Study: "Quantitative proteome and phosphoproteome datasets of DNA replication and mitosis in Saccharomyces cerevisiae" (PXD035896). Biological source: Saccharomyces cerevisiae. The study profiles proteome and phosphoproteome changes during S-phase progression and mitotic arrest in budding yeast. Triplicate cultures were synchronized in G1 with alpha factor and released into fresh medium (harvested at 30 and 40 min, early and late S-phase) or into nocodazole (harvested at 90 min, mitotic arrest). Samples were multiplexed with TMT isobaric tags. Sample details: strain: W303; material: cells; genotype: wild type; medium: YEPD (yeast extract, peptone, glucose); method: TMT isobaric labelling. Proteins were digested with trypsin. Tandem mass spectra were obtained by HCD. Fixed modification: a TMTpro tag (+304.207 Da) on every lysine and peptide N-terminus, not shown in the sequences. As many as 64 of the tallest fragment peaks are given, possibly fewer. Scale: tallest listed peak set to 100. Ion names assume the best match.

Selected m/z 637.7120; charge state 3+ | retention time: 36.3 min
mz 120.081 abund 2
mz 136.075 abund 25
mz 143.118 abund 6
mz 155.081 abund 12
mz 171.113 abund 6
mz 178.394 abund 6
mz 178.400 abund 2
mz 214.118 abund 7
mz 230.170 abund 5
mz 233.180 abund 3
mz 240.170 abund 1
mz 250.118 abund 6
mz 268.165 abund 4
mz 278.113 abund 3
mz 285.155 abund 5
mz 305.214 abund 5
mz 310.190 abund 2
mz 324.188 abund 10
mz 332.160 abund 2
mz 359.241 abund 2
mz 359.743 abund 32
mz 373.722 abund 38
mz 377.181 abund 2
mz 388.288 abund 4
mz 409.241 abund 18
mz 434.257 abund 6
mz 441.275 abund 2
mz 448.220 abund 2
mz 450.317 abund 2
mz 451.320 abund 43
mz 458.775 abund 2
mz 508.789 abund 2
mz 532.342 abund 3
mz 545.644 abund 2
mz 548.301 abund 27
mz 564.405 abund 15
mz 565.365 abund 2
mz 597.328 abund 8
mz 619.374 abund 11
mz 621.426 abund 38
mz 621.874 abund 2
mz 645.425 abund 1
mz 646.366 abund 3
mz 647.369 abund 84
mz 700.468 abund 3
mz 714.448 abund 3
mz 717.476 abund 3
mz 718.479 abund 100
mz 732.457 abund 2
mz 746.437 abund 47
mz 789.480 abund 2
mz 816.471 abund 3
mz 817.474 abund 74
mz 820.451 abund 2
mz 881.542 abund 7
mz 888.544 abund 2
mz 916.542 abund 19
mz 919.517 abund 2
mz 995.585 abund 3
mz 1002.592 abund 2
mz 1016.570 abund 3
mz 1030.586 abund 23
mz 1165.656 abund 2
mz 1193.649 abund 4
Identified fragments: y1 (451.320), y2 (564.405), y3 (621.426), y4 (718.479), y4++ (359.743), y5 (881.542), y5++ (441.275), y6 (995.585), b1 (434.257), b2 (548.301), b3 (647.369), b4 (746.437), b5 (817.474), b6 (916.542), b7 (1030.586), b8 (1193.649), y4-H2O (700.468), a3 (619.374), a5 (789.480), a6 (888.544), a7 (1002.592), a8 (1165.656), VA-CO internal (143.118), PG internal (155.081), VA internal (171.113), NV internal (214.118), NY-CO internal (250.118), PGL internal (268.165), NY internal (278.113), AVN internal (285.155), VNY internal (377.181), AVNY internal (448.220), imm Y (136.075), intact tag (305.214)
Leading candidate: ENVVAVNYPGLK
Certainty: 99%
Modifications: only the fixed ones | Formula: C75[13C]14H145N17[15N]4O24 | Mass error: +1.0 ppm | Matched intensity: 82% | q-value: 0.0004 | Protein match: Cystathionine gamma-lyase (CYS3, P31373) | Neutral mass: 1910.114 Da